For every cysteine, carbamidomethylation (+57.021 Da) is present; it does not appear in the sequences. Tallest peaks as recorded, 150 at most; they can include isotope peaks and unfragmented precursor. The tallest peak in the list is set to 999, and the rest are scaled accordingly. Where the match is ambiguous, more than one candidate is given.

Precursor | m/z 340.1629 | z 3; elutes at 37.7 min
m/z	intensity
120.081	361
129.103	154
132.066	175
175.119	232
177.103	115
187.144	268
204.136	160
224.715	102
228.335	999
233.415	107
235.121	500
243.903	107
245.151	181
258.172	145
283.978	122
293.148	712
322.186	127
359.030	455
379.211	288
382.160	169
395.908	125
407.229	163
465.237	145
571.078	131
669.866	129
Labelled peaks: 175.119 is y1 +R, 322.186 is y2 +F, 379.211 is y3 +G, 235.121 is b2 +PH, 120.081 is imm F
Best hit: PHFEEGFR [high]
Mods: none
Formula: C47H63N13O13
Matched intensity: 24%
Bond coverage: 4 of 7
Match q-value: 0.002
Organism: Kingella kingae
Observed mass: 1017.467 Da

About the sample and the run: The analysed material came from Kingella kingae PYKK081. The sample: strain: KK03; genotype: wild type; material: purified type IV pili; medium: chocolate agar. The sample was digested using trypsin. The data come from Orbitrap Exploris 480.